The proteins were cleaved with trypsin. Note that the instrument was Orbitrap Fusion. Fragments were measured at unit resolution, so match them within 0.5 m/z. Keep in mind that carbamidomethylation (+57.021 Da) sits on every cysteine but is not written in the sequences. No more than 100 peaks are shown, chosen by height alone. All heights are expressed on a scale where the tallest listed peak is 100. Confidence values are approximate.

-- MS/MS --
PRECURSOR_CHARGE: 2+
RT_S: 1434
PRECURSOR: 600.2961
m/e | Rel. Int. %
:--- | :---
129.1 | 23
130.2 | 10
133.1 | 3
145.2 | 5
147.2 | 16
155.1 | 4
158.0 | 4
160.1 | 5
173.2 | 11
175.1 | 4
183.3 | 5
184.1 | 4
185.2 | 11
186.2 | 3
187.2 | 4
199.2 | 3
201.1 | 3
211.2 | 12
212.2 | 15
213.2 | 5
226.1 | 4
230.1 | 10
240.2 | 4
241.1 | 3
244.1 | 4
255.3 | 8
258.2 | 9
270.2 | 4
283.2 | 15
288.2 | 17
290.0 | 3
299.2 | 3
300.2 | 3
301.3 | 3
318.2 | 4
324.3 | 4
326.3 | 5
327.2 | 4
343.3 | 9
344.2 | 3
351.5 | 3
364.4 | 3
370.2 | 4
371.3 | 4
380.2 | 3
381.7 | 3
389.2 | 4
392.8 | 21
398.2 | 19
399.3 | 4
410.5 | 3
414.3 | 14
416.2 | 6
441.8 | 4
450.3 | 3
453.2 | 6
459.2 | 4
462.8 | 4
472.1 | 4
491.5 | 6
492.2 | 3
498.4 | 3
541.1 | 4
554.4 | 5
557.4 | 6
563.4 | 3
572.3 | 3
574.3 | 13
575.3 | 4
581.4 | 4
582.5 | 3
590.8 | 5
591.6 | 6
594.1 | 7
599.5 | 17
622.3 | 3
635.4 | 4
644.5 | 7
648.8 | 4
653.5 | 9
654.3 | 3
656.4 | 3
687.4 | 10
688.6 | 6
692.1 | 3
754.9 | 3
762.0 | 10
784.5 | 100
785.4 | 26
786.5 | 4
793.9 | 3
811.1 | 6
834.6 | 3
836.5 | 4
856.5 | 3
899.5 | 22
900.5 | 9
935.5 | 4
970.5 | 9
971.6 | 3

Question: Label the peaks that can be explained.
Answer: y1 = 175.1; y3 = 343.3; y4 = 414.3; y5 = 574.3; y6 = 687.4; y7 = 784.5; y7^2 = 392.8; y8 = 899.5; y9 = 970.5; b2 = 129.1; b3 = 230.1; b5 = 416.2; y3-17 = 326.3; b3-18 = 212.2; b4-18 = 283.2; b5-18 = 398.2; b5-18 iso1 = 399.3; y5 iso1 = 575.3; y7 iso1 = 785.4; y8 iso1 = 900.5; y9 iso1 = 971.6

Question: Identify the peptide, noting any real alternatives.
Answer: GATADPLCAPAR
Estimated confidence: 0.99
Also possible: -

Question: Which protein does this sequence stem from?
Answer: Neurexin-2 (NRXN2, Q9P2S2), residues 199 to 210.

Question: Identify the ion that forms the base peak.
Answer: m/z 784.5, ion y7, the last 7 residues (PLCAPAR), charge 1+.

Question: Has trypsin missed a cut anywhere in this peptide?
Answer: None were missed.